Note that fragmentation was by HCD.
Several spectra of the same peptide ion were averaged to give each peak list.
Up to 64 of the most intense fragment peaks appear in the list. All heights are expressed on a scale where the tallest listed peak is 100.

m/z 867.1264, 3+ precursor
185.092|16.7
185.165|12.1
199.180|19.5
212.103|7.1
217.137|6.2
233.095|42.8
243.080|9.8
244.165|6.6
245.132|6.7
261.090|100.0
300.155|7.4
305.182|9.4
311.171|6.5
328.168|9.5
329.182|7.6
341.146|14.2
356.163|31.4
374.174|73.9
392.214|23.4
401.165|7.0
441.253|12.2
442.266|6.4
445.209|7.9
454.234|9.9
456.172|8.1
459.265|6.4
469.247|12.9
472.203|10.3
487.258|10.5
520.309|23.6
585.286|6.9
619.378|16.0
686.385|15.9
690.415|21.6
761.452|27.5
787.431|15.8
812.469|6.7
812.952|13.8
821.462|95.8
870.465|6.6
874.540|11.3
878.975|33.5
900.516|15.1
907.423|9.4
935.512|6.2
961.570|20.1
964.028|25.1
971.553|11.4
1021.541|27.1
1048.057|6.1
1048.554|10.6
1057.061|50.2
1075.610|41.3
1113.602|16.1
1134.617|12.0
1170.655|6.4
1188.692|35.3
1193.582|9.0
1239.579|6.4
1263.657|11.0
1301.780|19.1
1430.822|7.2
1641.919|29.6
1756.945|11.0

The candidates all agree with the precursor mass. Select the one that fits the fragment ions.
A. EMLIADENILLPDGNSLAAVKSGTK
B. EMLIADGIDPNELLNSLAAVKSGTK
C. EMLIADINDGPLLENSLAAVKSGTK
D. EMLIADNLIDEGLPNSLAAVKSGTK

B, which is EMLIADGIDPNELLNSLAAVKSGTK.

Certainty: 0.99
Peaks accounted for:
mz,ion
212.103,PN internal
217.137,ML-CO internal
233.095,a2+
243.080,b2-H2O+
245.132,ML internal
261.090,b2+
300.155,IAD internal
305.182,y3+
341.146,PNE internal
356.163,b3-H2O+
374.174,b3+
392.214,y4+
401.165,DGID internal
454.234,PNEL internal
456.172,DPNE internal
459.265,a4+
469.247,b4-H2O+
487.258,b4+
520.309,y5+
619.378,y6+
690.415,y7+
761.452,y8+
812.952,y16-NH3++
821.462,y16++
870.465,y17-NH3++
874.540,y9+
878.975,y17++
935.512,y18++
961.570,y10+
964.028,y19++
1021.541,y20++
1048.057,y21-H2O++
1048.554,y21-NH3++
1057.061,y21++
1075.610,y11+
1113.602,y22++
1188.692,y12+
1301.780,y13+
1430.822,y14+
1641.919,y16+
1756.945,y17+